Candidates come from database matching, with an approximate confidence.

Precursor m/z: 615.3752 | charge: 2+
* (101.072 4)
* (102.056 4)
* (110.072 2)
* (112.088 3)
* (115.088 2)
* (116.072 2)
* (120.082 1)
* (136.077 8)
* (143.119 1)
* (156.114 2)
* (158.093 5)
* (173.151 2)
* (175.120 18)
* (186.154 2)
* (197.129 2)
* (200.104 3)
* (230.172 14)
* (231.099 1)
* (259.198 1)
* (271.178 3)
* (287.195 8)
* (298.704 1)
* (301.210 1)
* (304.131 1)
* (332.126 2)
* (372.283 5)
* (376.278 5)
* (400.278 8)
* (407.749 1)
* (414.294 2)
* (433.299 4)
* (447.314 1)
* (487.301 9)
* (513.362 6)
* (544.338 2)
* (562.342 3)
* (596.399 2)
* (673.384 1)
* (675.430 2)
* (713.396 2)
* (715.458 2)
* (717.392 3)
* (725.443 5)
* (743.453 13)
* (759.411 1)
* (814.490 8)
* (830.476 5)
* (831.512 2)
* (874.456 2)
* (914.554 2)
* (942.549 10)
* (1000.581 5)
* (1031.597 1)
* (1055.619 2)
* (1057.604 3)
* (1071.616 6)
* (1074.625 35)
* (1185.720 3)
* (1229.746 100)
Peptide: [TMT6plex]-GILTEAQIR
ID confidence: 0.99
Modifications: a TMT 6/10/11-plex tag on the N-terminus
Molecular formula: C51[13C]4H97N14[15N]O16
Calculated monoisotopic mass: 1228.7342 Da
Backbone bonds with an ion: 7 of 8
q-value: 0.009
Species: Cupriavidus necator
Fragment matches:
- imm Q, 101.072
- imm E, 102.056
- imm R-NH3, 112.088
- y_1-NH3, 158.093
- y_1, 175.120
- cleaved tag, 230.172
- a_1, 259.198
- y_2-NH3, 271.178
- b_1, 287.195
- a_2, 372.283
- b_2, 400.278
- y_4, 487.301
- b_3, 513.362
- b_4-H2O, 596.399
- a_5, 715.458
- y_6, 717.392
- b_5-H2O, 725.443
- b_5, 743.453
- b_6, 814.490
- y_7, 830.476
- a_7, 914.554
- b_7, 942.549
- parent, 1229.746

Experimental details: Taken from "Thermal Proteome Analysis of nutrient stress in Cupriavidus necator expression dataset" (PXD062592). Source species: Cupriavidus necator H16. The digest was prepared with trypsin. The peptides were measured on Q Exactive. These are deconvoluted peaks, so an ion of higher charge, the precursor included, can appear at its 1+ m/z.